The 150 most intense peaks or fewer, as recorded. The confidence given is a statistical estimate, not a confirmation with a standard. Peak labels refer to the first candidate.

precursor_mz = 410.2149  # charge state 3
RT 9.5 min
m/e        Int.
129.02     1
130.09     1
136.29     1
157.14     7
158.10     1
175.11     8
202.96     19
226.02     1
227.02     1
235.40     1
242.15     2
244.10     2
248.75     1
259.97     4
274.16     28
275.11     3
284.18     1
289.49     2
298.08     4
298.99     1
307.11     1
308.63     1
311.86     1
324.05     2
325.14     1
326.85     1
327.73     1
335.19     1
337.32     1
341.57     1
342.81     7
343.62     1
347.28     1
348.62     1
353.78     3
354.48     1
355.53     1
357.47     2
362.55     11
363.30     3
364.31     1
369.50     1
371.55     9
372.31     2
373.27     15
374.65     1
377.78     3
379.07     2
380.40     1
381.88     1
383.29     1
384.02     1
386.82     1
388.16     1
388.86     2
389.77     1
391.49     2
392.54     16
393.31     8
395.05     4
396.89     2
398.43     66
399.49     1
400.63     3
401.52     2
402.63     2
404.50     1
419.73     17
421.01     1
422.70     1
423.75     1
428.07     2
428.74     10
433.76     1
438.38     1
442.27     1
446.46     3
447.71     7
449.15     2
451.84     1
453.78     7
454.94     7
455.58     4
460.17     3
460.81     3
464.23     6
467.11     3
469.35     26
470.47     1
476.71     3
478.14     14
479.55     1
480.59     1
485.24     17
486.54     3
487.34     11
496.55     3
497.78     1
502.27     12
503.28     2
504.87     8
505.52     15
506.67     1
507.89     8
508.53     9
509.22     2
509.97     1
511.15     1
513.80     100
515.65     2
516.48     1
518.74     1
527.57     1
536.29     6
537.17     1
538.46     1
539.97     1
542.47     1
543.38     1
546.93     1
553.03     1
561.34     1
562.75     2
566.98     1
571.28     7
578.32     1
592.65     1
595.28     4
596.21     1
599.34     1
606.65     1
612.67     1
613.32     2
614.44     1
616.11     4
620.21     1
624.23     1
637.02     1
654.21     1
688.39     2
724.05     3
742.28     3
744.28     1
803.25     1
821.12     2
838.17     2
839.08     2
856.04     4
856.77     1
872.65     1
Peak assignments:
mz,ion
274.16,y2+ +VR
373.27,y3+ +V
487.34,y4+ +N
244.10,y4++
513.80,y9++
571.28,y10++ +D
202.96,b2+ +SD
613.32,b6+
742.28,b7+ +E
371.55,b7++
428.74,b8++ +N
478.14,b9++ +V
157.14,y1-H2O+
595.28,b6-H2O+
419.73,b8-H2O++
469.35,b9-H2O++ or y4-H2O+
485.24,b5+ or y8++
596.21,b6-H2O+ 13C
614.44,b6+ 13C
Interpretation: SDGPKQENVVR, probability 0.99
Modifications: none
Chemical formula: C50H85N17O19
Calculated monoisotopic mass: 1227.6208 Da
Cleavages seen: 6 of 10
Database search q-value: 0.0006
Source protein: Methionine synthase (C8U37_12421, A0A2T5IBA8)
Residues: 577-587
Organism: Trichococcus patagoniensis
Neutral mass: 1227.623 Da
Stretches of unproven order: G3-Q6, V10-R11

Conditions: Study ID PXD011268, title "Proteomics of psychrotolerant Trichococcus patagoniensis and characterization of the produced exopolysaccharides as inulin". The sample was taken from Trichococcus patagoniensis. Sample details: strain: DSM 18806T; material: cells; treatment: growth at 30 °C; extract: French press lysate, in-gel tryptic digest; fraction: gel slice a. Digestion of the proteins employed trypsin. Precursors were fragmented using CID; instrument: LTQ Orbitrap. The fragment scans are low resolution (about ±0.5 m/z).